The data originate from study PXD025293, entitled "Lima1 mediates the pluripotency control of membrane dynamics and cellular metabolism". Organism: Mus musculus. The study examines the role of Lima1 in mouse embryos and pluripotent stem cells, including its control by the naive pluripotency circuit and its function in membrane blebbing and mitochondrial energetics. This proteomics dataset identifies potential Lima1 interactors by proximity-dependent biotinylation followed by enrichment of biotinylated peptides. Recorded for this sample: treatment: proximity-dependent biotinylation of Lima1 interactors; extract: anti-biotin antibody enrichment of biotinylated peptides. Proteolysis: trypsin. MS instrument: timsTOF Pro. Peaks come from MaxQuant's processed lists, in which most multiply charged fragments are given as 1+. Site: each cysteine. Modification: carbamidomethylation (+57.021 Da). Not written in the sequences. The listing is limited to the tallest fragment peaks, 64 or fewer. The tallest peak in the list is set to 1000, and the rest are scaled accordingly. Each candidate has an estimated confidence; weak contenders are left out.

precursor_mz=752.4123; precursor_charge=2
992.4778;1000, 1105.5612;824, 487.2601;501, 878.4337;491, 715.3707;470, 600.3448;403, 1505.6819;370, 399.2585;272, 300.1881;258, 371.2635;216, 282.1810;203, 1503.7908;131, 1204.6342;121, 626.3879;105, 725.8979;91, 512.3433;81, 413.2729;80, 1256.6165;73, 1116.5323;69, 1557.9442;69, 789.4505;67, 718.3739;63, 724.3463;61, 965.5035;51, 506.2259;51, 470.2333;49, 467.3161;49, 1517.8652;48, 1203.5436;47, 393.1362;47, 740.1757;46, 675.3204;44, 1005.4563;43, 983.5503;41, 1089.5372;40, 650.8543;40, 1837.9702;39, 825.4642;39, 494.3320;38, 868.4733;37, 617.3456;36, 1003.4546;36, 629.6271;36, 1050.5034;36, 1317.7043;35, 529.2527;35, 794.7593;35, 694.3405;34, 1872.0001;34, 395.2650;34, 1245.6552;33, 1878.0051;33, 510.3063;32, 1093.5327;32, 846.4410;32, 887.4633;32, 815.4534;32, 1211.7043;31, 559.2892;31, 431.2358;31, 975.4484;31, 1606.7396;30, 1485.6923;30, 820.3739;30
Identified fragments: y(4) (487.2601); y(5) (600.3448); y(6) (715.3707); y(7) (878.4337); y(8) (992.4778); y(9) (1105.5612); y(10) (1204.6342); y(11) (1317.7043); b(3) (300.1881); b(4) (399.2585); b(5) (512.3433); b(6) (626.3879); b(7) (789.4505); y(4)-NH3 (470.2333); y(8)-NH3 (975.4484); b(3)-H2O (282.1810); b(5)-H2O (494.3320); a(4) (371.2635); int NYD (393.1362); int SLVI (413.2729); int INYD (506.2259)
ID: VSLVINYDLPTNR
How sure: secure
Modified residues: none
Elemental formula: C67H110N18O21
Theoretical neutral mass: 1502.8093 Da
Matched intensity: 71%
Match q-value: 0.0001
Peptide ends: one end was not made by the enzyme